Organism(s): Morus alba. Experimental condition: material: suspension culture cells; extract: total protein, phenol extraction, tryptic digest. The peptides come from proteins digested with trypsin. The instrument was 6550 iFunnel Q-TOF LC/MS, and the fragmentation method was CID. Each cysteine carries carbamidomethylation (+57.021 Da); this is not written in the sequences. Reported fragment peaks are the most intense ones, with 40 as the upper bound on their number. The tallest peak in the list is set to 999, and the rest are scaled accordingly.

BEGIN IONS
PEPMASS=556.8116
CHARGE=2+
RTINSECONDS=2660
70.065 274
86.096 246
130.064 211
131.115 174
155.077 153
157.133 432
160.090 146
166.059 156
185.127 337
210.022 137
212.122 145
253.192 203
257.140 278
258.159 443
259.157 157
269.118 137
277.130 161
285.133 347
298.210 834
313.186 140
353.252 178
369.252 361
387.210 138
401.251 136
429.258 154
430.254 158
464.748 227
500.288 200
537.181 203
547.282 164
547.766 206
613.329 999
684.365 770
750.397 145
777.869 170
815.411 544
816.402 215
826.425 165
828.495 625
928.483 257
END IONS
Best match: ALLMAGPPGTGK
Probability correct: 0.90
Calculated mass: 1111.6060 Da
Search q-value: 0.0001
Order not shown by the fragments: A1-L2, G6-K12
Fragment annotation:
70.065	immonium P
86.096	immonium L/I
157.133	a2
185.127	b2
298.210	b3
429.258	b4
464.748	y10^2
500.288	b5
613.329	y7
684.365	y8
815.411	y9
928.483	y10